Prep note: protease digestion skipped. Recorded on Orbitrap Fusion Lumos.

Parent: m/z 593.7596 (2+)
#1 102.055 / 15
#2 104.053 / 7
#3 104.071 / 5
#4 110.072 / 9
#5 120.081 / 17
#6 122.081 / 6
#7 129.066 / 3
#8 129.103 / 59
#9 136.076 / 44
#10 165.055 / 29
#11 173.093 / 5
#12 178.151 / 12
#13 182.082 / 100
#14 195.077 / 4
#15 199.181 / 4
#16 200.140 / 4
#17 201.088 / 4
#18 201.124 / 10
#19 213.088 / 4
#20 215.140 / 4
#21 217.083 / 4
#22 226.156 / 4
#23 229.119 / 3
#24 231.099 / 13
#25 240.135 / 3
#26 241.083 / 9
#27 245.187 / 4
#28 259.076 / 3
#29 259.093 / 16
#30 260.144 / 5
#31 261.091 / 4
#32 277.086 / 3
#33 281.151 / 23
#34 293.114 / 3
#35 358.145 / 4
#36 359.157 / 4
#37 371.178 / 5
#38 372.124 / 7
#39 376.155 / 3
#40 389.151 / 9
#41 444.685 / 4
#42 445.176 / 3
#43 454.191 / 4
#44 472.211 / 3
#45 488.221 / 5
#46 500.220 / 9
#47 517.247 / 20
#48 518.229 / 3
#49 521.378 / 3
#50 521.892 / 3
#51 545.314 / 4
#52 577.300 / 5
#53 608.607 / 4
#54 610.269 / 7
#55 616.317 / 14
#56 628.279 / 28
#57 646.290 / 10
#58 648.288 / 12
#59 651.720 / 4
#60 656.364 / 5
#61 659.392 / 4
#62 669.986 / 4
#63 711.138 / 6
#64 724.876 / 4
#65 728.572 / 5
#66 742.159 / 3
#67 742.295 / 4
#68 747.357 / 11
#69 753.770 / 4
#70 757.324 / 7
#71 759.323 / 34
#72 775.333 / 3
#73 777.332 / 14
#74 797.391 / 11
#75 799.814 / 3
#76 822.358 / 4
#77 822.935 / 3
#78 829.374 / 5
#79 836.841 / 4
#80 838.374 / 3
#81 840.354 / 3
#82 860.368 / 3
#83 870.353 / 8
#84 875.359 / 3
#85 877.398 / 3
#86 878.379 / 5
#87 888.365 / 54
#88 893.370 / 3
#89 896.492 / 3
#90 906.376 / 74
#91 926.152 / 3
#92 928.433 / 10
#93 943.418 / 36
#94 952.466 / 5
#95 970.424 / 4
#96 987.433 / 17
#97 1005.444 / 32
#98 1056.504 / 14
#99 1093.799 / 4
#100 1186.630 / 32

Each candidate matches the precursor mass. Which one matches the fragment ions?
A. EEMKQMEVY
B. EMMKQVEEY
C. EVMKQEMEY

A
The b and y ion matches total 10 for A, 5 for B and 4 for C.

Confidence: 0.99
Assignments: 102.055: a1; 104.053: imm. M; 136.076: imm. Y; 182.082: y1; 201.124: EV-CO internal; 229.119: EV internal; 231.099: a2; 241.083: b2-H2O; 259.093: b2; 260.144: MK internal; 261.091: EM internal; 281.151: y2; 372.124: b3-H2O; 389.151: QME internal; 444.685: b7-H2O²⁺; 445.176: b7-NH3²⁺; 488.221: QMEV internal; 500.220: b4-H2O; 517.247: EMKQ internal; 518.229: b4; 628.279: b5-H2O; 646.290: b5; 759.323: b6-H2O; 777.332: b6; 797.391: y6; 878.379: a7; 888.365: b7-H2O; 906.376: b7; 928.433: y7; 987.433: b8-H2O; 1005.444: b8